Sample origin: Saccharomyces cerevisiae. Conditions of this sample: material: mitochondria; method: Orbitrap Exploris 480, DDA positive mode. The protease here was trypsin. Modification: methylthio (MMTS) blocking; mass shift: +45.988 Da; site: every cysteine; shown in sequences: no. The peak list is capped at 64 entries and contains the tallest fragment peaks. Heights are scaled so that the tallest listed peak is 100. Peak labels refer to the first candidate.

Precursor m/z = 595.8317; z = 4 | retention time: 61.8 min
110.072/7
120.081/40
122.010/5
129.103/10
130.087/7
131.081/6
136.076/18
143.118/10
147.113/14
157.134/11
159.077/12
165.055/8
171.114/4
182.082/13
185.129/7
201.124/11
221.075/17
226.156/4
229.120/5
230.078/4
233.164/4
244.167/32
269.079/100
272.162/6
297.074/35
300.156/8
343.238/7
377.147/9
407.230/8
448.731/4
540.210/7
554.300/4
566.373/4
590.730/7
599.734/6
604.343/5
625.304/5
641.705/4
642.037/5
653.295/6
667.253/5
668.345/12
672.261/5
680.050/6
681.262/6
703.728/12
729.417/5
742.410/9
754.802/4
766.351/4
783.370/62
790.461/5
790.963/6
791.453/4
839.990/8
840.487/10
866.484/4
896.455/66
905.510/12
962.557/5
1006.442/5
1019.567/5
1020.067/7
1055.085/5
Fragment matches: 147.113 (y1+) | 343.238 (y3+) | 729.417 (y6+) | 866.484 (y7+) | 790.461 (y13++) | 839.990 (y14++) | 905.510 (y15++) | 641.705 (y16+++) | 1019.567 (y17++) | 680.050 (y17+++) | 1055.085 (y18++) | 703.728 (y18+++) | 159.077 (b2+) | 272.162 (b3+) | 129.103 (y1-H2O+) | 130.087 (y1-NH3+) | 131.081 (a2+) | 244.167 (a3+) | 300.156 (internal LAD) | 110.072 (Imm-H) | 120.081 (Imm-F) | 642.037 (y16+++ iso1) | 790.963 (y13++ iso1) | 840.487 (y14++ iso1) | 1020.067 (y17++ iso1)
ID: TGLADLMVLRPSIFHEKEPVK, 95%
PTMs: none | Bonds covered: 11 of 20 | Neutral mass: 2379.298 Da | Residues the ladder does not order: T1-G2, L9-F14, E16-E18, P19-V20